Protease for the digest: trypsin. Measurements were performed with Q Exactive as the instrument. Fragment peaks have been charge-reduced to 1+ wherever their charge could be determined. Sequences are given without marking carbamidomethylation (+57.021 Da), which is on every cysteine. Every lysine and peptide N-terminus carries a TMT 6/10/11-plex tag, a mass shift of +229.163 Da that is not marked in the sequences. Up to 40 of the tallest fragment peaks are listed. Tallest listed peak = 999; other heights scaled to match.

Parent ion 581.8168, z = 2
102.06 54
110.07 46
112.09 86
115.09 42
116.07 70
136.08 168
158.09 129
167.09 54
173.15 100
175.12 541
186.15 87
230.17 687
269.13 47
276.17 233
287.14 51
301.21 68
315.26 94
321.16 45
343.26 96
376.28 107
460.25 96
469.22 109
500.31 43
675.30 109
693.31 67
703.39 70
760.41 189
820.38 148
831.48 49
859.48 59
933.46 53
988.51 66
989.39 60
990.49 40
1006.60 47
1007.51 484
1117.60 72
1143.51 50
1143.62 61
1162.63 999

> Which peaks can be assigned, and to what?
- y1 +R, 175.12
- y4 +GVE, 460.25
- y8, 820.38
- b1 +I, 343.26
- b5, 703.39
- b6 +G, 760.41
- b7 +V, 859.48
- b8 +E, 988.51
- y1-17, 158.09
- y2-17, 287.14
- a1, 315.26
- a7, 831.48
- precursor, 1162.63
- imm(E), 102.06
- imm(R-17), 112.09
- whole tag, 230.17

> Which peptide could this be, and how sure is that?
ISSGEGVER (confidence 98%)

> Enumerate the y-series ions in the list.
y1, y4 and y8.

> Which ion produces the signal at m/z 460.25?
That peak, m/z 460.25, is y4: the last 4 residues (GVER), charge 1+.

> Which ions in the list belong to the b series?
b1, b5, b6, b7 and b8.

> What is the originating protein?
Large ribosomal subunit protein bL19 (rplS, Q0KD78), residues 68 to 76.